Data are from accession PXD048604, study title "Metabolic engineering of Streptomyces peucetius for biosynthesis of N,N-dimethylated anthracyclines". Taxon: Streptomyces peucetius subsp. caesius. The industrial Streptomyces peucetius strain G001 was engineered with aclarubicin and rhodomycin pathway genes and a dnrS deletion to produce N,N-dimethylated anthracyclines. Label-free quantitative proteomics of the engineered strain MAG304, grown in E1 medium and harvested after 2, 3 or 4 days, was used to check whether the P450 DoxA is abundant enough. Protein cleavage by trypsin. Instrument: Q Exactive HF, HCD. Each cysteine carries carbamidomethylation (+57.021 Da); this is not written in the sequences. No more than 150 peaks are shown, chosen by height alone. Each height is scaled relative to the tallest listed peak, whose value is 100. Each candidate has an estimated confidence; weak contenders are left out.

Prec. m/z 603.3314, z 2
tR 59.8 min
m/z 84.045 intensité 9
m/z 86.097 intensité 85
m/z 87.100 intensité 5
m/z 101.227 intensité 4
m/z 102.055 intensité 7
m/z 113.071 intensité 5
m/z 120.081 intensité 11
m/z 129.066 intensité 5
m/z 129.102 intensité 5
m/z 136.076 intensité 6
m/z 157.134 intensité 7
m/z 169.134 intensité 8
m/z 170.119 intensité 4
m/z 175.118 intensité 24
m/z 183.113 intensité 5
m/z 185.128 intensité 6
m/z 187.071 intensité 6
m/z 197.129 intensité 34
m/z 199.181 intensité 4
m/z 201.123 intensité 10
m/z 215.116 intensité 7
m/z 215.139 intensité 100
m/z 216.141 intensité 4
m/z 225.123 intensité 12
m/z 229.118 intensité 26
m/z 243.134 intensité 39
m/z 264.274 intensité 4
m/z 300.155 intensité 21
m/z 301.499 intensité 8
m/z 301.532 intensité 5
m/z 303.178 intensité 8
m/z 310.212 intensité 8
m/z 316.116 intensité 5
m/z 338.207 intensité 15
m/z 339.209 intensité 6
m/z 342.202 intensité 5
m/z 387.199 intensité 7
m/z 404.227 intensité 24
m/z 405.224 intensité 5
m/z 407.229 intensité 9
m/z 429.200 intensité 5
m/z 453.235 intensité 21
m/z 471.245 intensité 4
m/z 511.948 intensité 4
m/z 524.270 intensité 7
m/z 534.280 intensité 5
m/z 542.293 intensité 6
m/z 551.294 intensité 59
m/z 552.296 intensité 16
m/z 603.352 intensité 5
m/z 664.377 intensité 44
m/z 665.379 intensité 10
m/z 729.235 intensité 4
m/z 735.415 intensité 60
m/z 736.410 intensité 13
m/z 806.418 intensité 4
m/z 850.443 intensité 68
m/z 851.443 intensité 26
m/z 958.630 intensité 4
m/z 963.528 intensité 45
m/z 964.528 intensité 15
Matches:
1) ELLDALFTQR | firm
Formula: C54H88N14O17
Share of listed intensity explained: 82%
Bonds covered: 8 of 9
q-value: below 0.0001
Protein: Cystathionine beta-synthase (OGH68_14155, A0ABY6I955)
Residues: 389-398
Organism: Streptomyces peucetius
Order taken from the database: E1-L2
Interpreted peaks: imm E-H2O = 84.045 | imm L/I = 86.097 | imm L/I isotope = 87.100 | a(1) = 102.055 | imm F = 120.081 | internal AL-CO = 157.134 | y(1) = 175.118 | internal AL = 185.128 | internal DA = 187.071 | internal LD-CO = 201.123 | a(2) = 215.139 | a(2) isotope = 216.141 | b(2)-H2O = 225.123 | internal LD = 229.118 | b(2) = 243.134 | internal LDA = 300.155 | y(2) = 303.178 | b(3)-H2O = 338.207 | b(3)-H2O isotope = 339.209 | internal LLD = 342.202 | y(3)-NH3 = 387.199 | y(3) = 404.227 | b(4)-H2O = 453.235 | b(4) = 471.245 | b(5)-H2O = 524.270 | y(4) = 551.294 | y(4) isotope = 552.296 | y(5) = 664.377 | y(5) isotope = 665.379 | y(6) = 735.415 | y(7) = 850.443 | y(7) isotope = 851.443 | y(8) = 963.528 | y(8) isotope = 964.528